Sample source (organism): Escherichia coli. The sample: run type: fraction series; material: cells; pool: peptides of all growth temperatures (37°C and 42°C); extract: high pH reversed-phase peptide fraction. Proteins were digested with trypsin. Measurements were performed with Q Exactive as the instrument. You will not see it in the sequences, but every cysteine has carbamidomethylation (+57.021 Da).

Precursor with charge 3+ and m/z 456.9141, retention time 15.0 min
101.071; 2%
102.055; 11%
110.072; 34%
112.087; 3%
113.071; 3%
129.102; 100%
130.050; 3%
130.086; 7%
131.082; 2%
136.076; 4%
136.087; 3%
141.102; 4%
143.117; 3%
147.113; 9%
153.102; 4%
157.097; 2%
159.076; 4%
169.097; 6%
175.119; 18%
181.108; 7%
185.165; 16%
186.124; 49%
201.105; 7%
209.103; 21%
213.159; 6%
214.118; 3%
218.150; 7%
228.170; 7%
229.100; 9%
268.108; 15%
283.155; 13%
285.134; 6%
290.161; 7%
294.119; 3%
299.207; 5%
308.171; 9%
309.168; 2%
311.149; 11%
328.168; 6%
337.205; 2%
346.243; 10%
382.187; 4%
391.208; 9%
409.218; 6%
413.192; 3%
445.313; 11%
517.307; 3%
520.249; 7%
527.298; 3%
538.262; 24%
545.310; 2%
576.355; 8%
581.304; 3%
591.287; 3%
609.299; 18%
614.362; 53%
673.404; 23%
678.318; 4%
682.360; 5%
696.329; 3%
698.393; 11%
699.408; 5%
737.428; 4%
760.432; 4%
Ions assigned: 147.113 -> y1; 218.150 -> y2; 346.243 -> y3; 445.313 -> y4; 576.355 -> y5; 673.404 -> y6; 337.205 -> y6²⁺; 760.432 -> y7; 209.103 -> b2; 308.171 -> b3; 409.218 -> b4; 538.262 -> b5; 609.299 -> b6; 696.329 -> b7; 129.102 -> y1-H2O; 130.086 -> y1-NH3; 290.161 -> b3-H2O; 391.208 -> b4-H2O; 520.249 -> b5-H2O; 591.287 -> b6-H2O; 678.318 -> b7-H2O; 181.108 -> a2; 581.304 -> a6; 299.207 -> VKA internal; 328.168 -> PMV internal; 527.298 -> PMVKA internal; 102.055 -> imm. E; 110.072 -> imm. H
Best hit: HAVTEASPMVKAK, 99%
Modified residues: none
Molecular formula: C59H101N17O18S
Error: -1.9 ppm
Bond coverage: 11 of 12
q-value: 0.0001